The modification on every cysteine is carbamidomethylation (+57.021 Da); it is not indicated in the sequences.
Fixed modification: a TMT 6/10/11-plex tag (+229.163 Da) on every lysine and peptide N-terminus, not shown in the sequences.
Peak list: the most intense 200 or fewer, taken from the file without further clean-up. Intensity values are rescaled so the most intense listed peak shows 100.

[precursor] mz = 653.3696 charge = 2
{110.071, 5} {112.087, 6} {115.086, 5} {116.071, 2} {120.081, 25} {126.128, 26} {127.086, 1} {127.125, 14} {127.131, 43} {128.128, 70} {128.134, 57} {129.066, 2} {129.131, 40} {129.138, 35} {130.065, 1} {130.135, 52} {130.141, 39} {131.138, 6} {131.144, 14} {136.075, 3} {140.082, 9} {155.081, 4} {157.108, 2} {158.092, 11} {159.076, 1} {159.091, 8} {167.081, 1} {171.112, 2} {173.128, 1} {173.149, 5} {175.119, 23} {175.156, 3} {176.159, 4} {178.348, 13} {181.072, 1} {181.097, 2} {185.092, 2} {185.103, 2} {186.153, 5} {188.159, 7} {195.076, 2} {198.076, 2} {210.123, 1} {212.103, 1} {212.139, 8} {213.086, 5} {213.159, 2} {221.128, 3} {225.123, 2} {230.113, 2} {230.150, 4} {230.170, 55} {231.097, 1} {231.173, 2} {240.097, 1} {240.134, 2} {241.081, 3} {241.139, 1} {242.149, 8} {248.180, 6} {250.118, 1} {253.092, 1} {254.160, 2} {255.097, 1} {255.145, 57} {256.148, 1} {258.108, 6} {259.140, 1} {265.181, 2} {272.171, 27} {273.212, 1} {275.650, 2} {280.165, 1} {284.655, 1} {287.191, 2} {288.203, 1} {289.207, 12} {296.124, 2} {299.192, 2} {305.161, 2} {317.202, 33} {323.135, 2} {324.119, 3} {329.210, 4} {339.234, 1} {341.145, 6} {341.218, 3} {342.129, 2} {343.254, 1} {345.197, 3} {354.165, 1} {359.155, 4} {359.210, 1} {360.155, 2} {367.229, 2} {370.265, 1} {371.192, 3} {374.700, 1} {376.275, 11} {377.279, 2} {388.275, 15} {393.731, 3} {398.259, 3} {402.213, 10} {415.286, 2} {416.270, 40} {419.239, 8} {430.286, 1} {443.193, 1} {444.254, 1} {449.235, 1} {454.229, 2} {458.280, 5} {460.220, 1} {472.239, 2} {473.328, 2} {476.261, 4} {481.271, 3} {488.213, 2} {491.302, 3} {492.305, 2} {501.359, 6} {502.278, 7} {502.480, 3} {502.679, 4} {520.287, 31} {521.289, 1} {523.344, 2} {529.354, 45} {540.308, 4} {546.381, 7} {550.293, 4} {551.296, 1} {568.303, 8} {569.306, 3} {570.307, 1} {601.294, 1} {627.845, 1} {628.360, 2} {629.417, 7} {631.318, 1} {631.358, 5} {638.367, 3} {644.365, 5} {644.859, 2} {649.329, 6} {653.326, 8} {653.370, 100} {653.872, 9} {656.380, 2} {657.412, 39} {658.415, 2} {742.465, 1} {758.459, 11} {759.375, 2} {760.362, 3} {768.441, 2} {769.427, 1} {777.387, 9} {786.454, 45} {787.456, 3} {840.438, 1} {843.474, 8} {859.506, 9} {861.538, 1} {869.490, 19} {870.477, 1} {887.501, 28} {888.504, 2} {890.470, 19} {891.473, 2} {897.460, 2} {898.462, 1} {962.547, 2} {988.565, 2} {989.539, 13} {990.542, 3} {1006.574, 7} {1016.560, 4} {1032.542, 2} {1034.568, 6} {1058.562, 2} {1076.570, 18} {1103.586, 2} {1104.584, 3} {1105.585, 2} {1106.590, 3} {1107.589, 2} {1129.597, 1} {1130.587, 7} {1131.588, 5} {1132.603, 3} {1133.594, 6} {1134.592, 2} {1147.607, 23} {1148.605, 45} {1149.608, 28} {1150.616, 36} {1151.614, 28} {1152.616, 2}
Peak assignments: 112.09 = imm(R-17), 120.08 = imm(F), 126.13 = reporter, 127.13 = reporter, 127.13 = reporter, 128.13 = reporter, 128.13 = reporter, 129.13 = reporter, 129.14 = reporter, 130.14 = reporter, 130.14 = reporter, 131.14 = reporter, 131.14 = reporter, 157.11 = y1-18, 158.09 = y1-17, 175.12 = y1, 213.09 = ET-18 internal, 213.16 = VL internal, 230.11 = QE-28 internal, 230.17 = intact tag, 231.10 = ET internal, 231.17 = intact tag+i, 240.10 = QE-18 internal, 242.15 = LQ internal, 254.16 = y2-18, 255.15 = y2-17, 256.15 = y2-17+i, 258.11 = QE internal, 272.17 = y2, 289.21 = a1, 317.20 = b1, 341.15 = QET-18 internal, 341.22 = VLQ internal, 359.16 = QET internal, 371.19 = LQE internal, 388.28 = a2, 398.26 = b2-18, 402.21 = y3-17, 416.27 = b2, 419.24 = y3, 472.24 = LQET internal, 501.36 = a3, 502.28 = y4-18, 520.29 = y4, 521.29 = y4+i, 529.35 = b3, 629.42 = a4, 631.32 = y5-18, 644.37 = p-18(2+), 649.33 = y5, 653.37 = p(2+), 653.87 = p(2+)+i, 657.41 = b4, 658.42 = b4+i, 758.46 = a5, 759.38 = y6-18, 760.36 = y6-17, 768.44 = b5-18, 769.43 = b5-17, 777.39 = y6, 786.45 = b5, 787.46 = b5+i, 859.51 = a6, 869.49 = b6-18, 870.48 = b6-17, 887.50 = b6, 888.50 = b6+i, 890.47 = y7, 891.47 = y7+i, 989.54 = y8, 990.54 = y8+i, 1006.57 = a7, 1016.56 = b7-18, 1034.57 = b7
First choice: SVLQETFPR - 99%
Mass error: -3.4 ppm | Bond coverage: 8 of 8 | Protein: Uncharacterized protein C1orf226 (C1orf226, A1L170) | Residues: 107-115 | Residues the ladder does not order: none

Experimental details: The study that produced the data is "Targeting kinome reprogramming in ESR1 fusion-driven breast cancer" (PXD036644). The study covers Homo sapiens and Mus musculus. The sample: material: patient-derived xenograft tumor; clinical group: ER-positive breast cancer; fraction: 04. Enzyme: trypsin. Setup: LTQ Orbitrap, HCD.